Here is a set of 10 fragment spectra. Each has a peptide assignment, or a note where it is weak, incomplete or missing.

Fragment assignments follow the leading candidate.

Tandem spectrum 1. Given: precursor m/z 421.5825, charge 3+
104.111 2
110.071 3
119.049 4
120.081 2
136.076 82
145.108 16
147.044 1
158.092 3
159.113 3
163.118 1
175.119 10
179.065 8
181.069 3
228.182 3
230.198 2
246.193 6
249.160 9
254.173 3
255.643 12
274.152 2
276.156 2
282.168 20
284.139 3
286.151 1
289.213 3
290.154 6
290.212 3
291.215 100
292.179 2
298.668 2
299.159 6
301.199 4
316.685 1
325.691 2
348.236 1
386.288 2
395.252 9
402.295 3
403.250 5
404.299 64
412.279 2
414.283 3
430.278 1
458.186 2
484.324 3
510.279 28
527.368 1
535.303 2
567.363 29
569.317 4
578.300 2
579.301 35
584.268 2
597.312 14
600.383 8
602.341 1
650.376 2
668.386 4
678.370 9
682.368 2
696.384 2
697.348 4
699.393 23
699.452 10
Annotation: 291.215 [y1]; 136.076 [imm. Y]; 404.299 [y2]; 579.301 [b4-18]; 567.363 [y3]; 510.279 [b3]; 282.168 [b1]; 145.108 [cleaved tag]; 597.312 [b4]; 255.643 [b3^2+]; 395.252 [b2]; 678.370 [b5-18]; 290.154 [b4-18^2+]; 299.159 [b4^2+]; 569.317 [a4]; 668.386 [a5]; 110.071 [imm. H]; 254.173 [a1]; 696.384 [b5]; 386.288 [y2-18]
Candidates, best first:
1. [+144.1021]-HLN[+0.9840]SVYLK[+144.1021] (firm)
Modified residues: an iTRAQ 4-plex tag on the N-terminus, deamidation on N3 and an iTRAQ 4-plex tag on K8
Precursor error: -1.4 ppm
Observed mass: 1261.726 Da

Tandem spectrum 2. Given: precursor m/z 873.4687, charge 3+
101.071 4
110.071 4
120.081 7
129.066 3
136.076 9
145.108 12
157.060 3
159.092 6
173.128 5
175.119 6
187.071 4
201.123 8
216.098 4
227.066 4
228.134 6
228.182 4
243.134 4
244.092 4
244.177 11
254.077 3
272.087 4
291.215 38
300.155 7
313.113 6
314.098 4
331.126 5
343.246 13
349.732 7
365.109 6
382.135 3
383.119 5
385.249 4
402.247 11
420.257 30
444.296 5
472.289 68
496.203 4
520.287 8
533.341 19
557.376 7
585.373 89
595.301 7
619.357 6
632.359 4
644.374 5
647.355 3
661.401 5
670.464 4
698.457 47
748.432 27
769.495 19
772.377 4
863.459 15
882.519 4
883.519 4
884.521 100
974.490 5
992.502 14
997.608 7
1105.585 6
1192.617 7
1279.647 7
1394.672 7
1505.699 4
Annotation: 884.521 [b7]; 585.373 [b4]; 472.289 [b3]; 698.457 [b5]; 291.215 [y1]; 420.257 [y2]; 748.432 [y5]; 769.495 [b6]; 533.341 [y3]; 863.459 [y6]; 992.502 [y7]; 343.246 [b2]; 145.108 [cleaved tag]; 402.247 [y2-18]; 244.177 [b1]; 201.123 [int(SL)]; 1192.617 [y9]; 1279.647 [y10]; 300.155 [int(LAD)]; 557.376 [a4]; 1394.672 [y11]; 997.608 [b8]; 228.134 [int(VQ)]; 313.113 [int(QN[+0.9840]S-18)]; 1105.585 [y8]; 173.128 [int(SL-28)]; 444.296 [a3]; 661.401 [y4]; 974.490 [y7-18]; 331.126 [int(QN[+0.9840]S)]; 644.374 [y4-17]; 216.098 [int(SQ)]; 101.071 [imm. Q]; 243.134 [int(EL)]; 1505.699 [y12-17]; 670.464 [a5]; 244.092 [int(QN[+0.9840])]; 187.071 [int(AD)]
Candidates, best first:
1. [+144.1021]-VVELLADIVQN[+0.9840]SSLEDSQIEK[+144.1021] (good)
Modified residues: an iTRAQ 4-plex tag on the N-terminus, deamidation on N11 and an iTRAQ 4-plex tag on K21
Precursor error: -3.8 ppm
Observed mass: 2617.384 Da

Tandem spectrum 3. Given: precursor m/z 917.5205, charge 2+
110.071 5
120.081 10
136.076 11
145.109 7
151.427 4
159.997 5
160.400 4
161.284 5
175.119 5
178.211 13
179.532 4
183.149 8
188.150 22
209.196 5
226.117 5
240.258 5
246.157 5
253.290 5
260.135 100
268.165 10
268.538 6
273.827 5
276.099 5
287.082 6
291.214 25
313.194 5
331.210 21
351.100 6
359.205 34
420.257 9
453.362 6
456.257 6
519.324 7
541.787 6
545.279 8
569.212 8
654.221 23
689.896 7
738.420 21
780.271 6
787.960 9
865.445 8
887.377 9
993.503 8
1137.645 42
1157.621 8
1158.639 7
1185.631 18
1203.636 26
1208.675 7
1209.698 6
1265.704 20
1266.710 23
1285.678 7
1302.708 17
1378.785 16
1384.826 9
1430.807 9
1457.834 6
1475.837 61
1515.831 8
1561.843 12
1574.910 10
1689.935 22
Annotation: no ion series assigned
Candidates, best first: unidentified
Observed mass: 1833.026 Da

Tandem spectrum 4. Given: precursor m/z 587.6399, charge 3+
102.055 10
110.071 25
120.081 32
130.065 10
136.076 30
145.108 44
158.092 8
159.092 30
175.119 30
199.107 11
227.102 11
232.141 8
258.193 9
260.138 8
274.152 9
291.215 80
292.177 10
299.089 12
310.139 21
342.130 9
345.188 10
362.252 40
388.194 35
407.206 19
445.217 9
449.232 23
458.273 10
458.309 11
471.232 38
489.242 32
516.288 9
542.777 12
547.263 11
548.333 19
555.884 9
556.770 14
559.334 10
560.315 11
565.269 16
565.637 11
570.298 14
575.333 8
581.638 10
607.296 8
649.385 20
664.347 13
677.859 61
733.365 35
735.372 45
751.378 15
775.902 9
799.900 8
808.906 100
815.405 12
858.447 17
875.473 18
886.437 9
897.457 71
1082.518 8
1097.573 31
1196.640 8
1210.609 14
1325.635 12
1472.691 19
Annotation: 291.215 [y1]; 897.457 [y6]; 677.859 [y11^2+]; 735.372 [y12^2+]; 145.108 [cleaved tag]; 362.252 [y2]; 733.365 [b6-18]; 120.081 [imm. F]; 1097.573 [y8]; 159.092 [imm. W]; 449.232 [y6^2+]; 649.385 [y4]; 548.333 [y3]; 407.206 [b2]; 565.269 [b4]; 751.378 [b6]; 664.347 [b5]; 547.263 [b4-18]; 292.177 [b1]; 581.638 [prec-18^3+]; 1196.640 [y9]
Candidates, best first:
1. [+144.1021]-FDGTVSIPETWAK[+144.1021] + a sodium ion in place of a proton (+21.982 Da) (site open) (good)
Observed mass: 1759.898 Da

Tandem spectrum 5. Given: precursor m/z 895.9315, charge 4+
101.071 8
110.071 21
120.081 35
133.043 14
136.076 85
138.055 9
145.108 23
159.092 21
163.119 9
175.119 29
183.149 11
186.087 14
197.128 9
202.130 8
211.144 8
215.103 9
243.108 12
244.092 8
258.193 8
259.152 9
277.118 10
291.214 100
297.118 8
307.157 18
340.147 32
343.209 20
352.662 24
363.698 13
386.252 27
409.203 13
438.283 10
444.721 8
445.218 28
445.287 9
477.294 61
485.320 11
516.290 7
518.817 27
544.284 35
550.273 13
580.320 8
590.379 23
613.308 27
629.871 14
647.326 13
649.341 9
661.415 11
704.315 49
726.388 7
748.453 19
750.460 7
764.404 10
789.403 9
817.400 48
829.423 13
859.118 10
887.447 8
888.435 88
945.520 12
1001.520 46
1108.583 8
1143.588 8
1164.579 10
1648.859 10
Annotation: 291.214 [y1]; 888.435 [b7]; 136.076 [imm. Y]; 477.294 [y2]; 704.315 [b5]; 817.400 [b6]; 1001.520 [b8]; 120.081 [imm. F]; 544.284 [b4]; 445.218 [b3]; 613.308 [y9-18^2+]; 145.108 [cleaved tag]; 590.379 [y3]; 159.092 [imm. W]; 748.453 [y5]; 186.087 [int(GQ)]; 133.043 [imm. C(cam)]; 243.108 [int(NQ)]; 661.415 [y4]; 1164.579 [b9]; 277.118 [int(FE)]; 789.403 [a6]; 101.071 [imm. Q]; 244.092 [int(DGA)]; 1108.583 [y8-64]; 516.290 [a4]
Candidates, best first:
1. [+144.1021]-N[+0.9840]GQVC[+57.0215]LALYGDGAANQGQVFEAYNM[+15.9949]SALWK[+144.1021] (fair)
2. [+144.1021]-NGQ[+0.9840]VC[+57.0215]LALYGDGAANQGQVFEAYNM[+15.9949]SALWK[+144.1021] (speculative)
Observed mass: 3579.697 Da

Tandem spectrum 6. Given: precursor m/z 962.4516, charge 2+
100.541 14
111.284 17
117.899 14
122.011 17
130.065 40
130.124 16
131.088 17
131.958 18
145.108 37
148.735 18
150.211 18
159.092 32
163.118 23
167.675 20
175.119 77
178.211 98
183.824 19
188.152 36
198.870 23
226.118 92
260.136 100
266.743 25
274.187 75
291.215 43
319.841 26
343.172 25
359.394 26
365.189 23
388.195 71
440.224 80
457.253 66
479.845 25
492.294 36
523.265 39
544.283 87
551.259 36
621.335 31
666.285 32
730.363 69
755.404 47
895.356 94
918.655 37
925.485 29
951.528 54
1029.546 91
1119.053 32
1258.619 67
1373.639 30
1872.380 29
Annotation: 260.136 [b1]; 895.356 [b6]; 226.118 [int(PQ)]; 1029.546 [y9]; 544.283 [y5]; 440.224 [y4-17]; 175.119 [y1]; 388.195 [b2]; 730.363 [y6]; 1258.619 [y11]; 457.253 [y4]; 523.265 [a3]; 145.108 [cleaved tag]; 551.259 [b3]; 666.285 [b4]; 159.092 [imm. W]; 1373.639 [y12]; 343.172 [y3-17]
Candidates, best first:
1. [+144.1021]-N[+0.9840]QYDNDVTVWSPQGR (firm)
Modified residues: an iTRAQ 4-plex tag on the N-terminus and deamidation on N1
Precursor error: +0.3 ppm
Observed mass: 1922.889 Da

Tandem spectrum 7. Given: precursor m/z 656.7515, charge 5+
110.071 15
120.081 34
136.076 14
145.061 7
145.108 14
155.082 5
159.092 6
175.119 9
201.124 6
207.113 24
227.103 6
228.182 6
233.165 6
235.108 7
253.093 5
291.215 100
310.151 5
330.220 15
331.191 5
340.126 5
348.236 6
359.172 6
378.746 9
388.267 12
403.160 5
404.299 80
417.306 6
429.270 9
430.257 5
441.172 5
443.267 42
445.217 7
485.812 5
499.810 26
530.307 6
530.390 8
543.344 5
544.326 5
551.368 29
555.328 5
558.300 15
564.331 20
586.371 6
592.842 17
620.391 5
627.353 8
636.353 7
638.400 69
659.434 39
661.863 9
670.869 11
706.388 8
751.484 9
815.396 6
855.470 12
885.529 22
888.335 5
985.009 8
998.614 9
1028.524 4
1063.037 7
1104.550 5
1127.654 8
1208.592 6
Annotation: 291.215 [y1]; 404.299 [y2]; 638.400 [y4]; 443.267 [b5^2+]; 659.434 [b3]; 120.081 [imm. F]; 551.368 [y3]; 499.810 [b6^2+]; 207.113 [int(SF-28)]; 885.529 [b5]; 564.331 [b7^2+]; 592.842 [b8^2+]; 330.220 [b3^2+]; 110.071 [imm. H]; 145.108 [cleaved tag]; 670.869 [b10-18^2+]; 751.484 [y5]; 998.614 [b6]; 378.746 [b4^2+]; 627.353 [b9-18^2+]; 985.009 [b16^2+]; 706.388 [b11-18^2+]; 530.390 [b2]; 1127.654 [b7]; 145.061 [int(GS)]; 1063.037 [b18-18^2+]; 636.353 [b9^2+]; 235.108 [int(SF)]; 417.306 [b1]; 1208.592 [b21^2+]; 227.103 [int(EP)]; 201.124 [int(VT)]; 340.126 [int(SHD)]; 253.093 [int(HD)]; 555.328 [b7-18^2+]; 441.172 [int(TSHD)]; 620.391 [y4-18]; 1028.524 [b17^2+]
Candidates, best first:
1. [+144.1021]-K[+144.1021]IEPELEGSSAVTSHDSSTN[+0.9840]GLISFIK[+144.1021] (good)
Modified residues: an iTRAQ 4-plex tag on the N-terminus, an iTRAQ 4-plex tag on K1, deamidation on N20 and an iTRAQ 4-plex tag on K27
Precursor error: -1.1 ppm
Observed mass: 3278.721 Da

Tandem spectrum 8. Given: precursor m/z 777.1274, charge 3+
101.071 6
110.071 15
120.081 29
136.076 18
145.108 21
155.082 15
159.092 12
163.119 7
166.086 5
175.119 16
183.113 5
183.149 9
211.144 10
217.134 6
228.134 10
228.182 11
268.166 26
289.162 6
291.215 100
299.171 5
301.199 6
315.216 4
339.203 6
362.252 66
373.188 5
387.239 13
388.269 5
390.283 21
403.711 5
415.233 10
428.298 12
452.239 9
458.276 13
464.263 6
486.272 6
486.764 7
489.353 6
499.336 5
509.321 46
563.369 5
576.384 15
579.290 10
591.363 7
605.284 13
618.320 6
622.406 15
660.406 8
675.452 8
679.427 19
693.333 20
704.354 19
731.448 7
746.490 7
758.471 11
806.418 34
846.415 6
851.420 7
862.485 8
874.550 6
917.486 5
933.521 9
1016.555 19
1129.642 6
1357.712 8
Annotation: 291.215 [y1]; 806.418 [b6]; 120.081 [imm. F]; 390.283 [y2]; 145.108 [cleaved tag]; 693.333 [b5]; 1016.555 [b8]; 576.384 [y4]; 579.290 [b4]; 675.452 [y5]; 746.490 [y6]; 101.071 [imm. Q]; 874.550 [y7]; 489.353 [y3]; 1129.642 [b9]; 464.263 [b3]; 299.171 [int(VQA)]
Candidates, best first:
1. [+144.1021]-ATFN[+0.9840]NLPLLVQVQAVSVVK[+144.1021] (good)
Modified residues: an iTRAQ 4-plex tag on the N-terminus, deamidation on N4 and an iTRAQ 4-plex tag on K19
Precursor error: -2.4 ppm
Observed mass: 2328.360 Da

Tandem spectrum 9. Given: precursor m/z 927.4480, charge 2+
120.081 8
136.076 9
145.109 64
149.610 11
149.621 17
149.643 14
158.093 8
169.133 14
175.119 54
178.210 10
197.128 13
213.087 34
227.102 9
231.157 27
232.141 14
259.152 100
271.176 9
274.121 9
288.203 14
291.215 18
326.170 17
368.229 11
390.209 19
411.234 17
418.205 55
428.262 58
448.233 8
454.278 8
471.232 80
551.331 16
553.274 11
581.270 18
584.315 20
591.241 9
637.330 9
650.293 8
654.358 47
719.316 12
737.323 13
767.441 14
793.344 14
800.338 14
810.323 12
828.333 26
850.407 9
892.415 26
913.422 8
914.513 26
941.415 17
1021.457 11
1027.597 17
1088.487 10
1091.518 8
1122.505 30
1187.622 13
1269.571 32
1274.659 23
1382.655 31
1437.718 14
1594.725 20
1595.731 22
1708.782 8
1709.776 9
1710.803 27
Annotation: 259.152 [b1]; 471.232 [b3]; 145.109 [cleaved tag]; 175.119 [y1]; 1269.571 [y10]; 1382.655 [y11]; 1122.505 [y9]; 231.157 [a1]; 892.415 [y7]; 1595.731 [y13 isotope]; 1594.725 [y13]; 584.315 [b4]; 326.170 [int(PDI)]; 793.344 [y6]; 288.203 [y2]; 1021.457 [y8]; 591.241 [y4-17]; 271.176 [y2-17]; 158.093 [y1-17]; 120.081 [imm. F]; 448.233 [y3]
Candidates, best first:
1. [+144.1021]-NPDIFTEVANC[+57.0215]C[+57.0215]IR selected as M+1 (firm)
Modified residues: an iTRAQ 4-plex tag on the N-terminus, carbamidomethylation on C11 and carbamidomethylation on C12
Observed mass: 1852.881 Da (M+1 peak)

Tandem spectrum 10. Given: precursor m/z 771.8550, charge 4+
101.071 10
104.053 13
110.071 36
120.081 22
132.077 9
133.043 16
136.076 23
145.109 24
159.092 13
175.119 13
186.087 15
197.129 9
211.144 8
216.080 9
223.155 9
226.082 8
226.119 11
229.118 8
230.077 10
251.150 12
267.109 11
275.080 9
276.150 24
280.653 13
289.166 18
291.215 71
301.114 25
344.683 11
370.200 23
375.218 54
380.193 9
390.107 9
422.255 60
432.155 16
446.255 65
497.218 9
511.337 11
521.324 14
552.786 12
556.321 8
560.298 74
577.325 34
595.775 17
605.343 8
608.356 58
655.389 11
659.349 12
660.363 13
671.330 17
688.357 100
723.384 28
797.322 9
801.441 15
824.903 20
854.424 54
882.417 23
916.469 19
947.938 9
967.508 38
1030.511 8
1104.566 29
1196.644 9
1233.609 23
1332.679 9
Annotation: 688.357 [b5]; 560.298 [b4]; 291.215 [y1]; 446.255 [b3]; 422.255 [y2]; 608.356 [y4]; 854.424 [y6]; 375.218 [b2]; 967.508 [y7]; 110.071 [imm. H]; 1104.566 [y8]; 723.384 [y5]; 301.114 [int(N[+0.9840]GQ)]; 145.109 [cleaved tag]; 276.150 [b1]; 1233.609 [y9]; 882.417 [y14^2+]; 824.903 [y13^2+]; 916.469 [b7]; 671.330 [b5-17]; 432.155 [int(MN[+0.9840]GQ)]; 133.043 [imm. C(cam)]; 186.087 [int(AN)]; 801.441 [b6]; 521.324 [y3]; 104.053 [imm. M]; 660.363 [a5]; 552.786 [y8^2+]; 251.150 [int(HL)]; 267.109 [int(EH)]; 101.071 [imm. Q]; 230.077 [int(DN)]; 947.938 [y15^2+]; 390.107 [int(DNC[+57.0215])]; 497.218 [int(MVEH)]; 1332.679 [y10]; 223.155 [int(HL-28)]; 380.193 [int(EHL)]; 275.080 [int(NC[+57.0215])]; 1030.511 [b8]; 229.118 [int(LD)]
Candidates, best first:
1. [+144.1021]-MVANQLDNC[+57.0215]MN[+0.9840]GQMVEHLMDSVMK[+144.1021] (good)
Modified residues: an iTRAQ 4-plex tag on the N-terminus, carbamidomethylation on C9, deamidation on N11 and an iTRAQ 4-plex tag on K24
Precursor error: -0.4 ppm
Observed mass: 3083.391 Da

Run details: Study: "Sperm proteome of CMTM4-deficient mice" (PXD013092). The biological material was derived from Mus musculus. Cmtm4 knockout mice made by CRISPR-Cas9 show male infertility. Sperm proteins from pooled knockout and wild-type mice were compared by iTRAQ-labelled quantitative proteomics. Sample conditions: material: sperm; itraq mix: Cmtm4 knockout and wild type. The peptides result from digestion with trypsin. The mass spectrometer was Q Exactive.